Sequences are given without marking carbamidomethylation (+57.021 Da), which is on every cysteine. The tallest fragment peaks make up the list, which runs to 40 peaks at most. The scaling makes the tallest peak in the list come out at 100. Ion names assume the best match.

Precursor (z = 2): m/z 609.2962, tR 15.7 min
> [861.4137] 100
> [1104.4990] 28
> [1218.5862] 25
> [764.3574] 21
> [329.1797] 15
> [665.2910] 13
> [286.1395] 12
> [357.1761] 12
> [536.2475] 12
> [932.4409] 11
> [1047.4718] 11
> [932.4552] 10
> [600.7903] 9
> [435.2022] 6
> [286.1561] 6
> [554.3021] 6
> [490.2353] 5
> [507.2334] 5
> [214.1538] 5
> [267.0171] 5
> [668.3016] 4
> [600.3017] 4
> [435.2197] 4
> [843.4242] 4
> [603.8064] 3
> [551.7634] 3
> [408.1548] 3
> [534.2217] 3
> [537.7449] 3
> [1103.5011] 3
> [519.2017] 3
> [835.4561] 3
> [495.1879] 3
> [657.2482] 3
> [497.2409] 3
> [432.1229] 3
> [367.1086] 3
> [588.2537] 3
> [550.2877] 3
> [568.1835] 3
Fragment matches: y4 at 435.2022; y5 +T at 536.2475; y6 +E at 665.2910; y7 +V at 764.3574; y8 +P at 861.4137; y9 +A at 932.4552; y10 +D at 1047.4718; y11 +G at 1104.4990; b3 +IGD at 286.1395; b4 +A at 357.1761; a4 at 329.1797
Peptide call: IGDAPVETCAGK (high)
Formula: C50H84N14O19S
Calculated monoisotopic mass: 1216.5758 Da
Explained intensity: 63%
Cleavages seen: 8 of 11
Protein match: 3,4-dihydroxy-2-butanone 4-phosphate synthase (ribB, Q2YMF7)
Residues: 211-222
Species: Brucella abortus
Neutral mass: 1216.578 Da

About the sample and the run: The sample was prepared from Brucella abortus. Sample details: material: cell lysate; extract: Strep-tag affinity pull-down of MpcA (MagStrep XT beads). Digestion enzyme: trypsin. Spectra were acquired on timsTOF Pro.